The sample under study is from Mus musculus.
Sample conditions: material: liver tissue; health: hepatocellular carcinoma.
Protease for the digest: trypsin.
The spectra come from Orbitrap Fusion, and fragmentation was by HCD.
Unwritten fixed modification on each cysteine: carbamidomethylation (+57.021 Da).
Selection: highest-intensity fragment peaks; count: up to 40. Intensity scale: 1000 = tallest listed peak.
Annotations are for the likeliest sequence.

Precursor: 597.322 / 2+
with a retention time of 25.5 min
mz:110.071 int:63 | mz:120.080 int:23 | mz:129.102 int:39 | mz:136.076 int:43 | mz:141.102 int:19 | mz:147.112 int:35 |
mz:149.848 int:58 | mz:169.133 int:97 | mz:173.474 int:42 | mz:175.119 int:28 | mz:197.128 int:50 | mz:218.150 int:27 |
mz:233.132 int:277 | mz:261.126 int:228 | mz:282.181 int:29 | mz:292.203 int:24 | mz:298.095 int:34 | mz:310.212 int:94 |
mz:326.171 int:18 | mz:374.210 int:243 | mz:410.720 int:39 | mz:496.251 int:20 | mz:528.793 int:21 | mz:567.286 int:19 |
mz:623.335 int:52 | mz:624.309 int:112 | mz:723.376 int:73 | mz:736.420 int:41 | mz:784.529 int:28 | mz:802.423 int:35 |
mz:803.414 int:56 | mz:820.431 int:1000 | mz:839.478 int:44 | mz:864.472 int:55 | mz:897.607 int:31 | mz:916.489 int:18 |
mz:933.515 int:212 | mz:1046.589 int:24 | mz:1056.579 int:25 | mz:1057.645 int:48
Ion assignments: y1 +R at 175.119; y4 +SSF at 496.251; y5 +A at 567.286; y6 +G at 624.309; y7 +V at 723.376; y8 +P at 820.431; y8^2 at 410.720; y9 +L at 933.515; y10 +I at 1046.589; b2 +M(+15.99)I at 261.126; b3 +L at 374.210; y8-H2O at 802.423; y9-NH3 at 916.489; b2-CH4SO at 197.128; b3-CH4SO at 310.212; a2 at 233.132; F immonium at 120.080
Interpretation: M(+15.99)ILPVGASSFR (very high)
Matched intensity: 73% | Backbone bonds with an ion: 8 of 10 | Specificity: one end was not made by the enzyme | Order taken from the database: S8-F10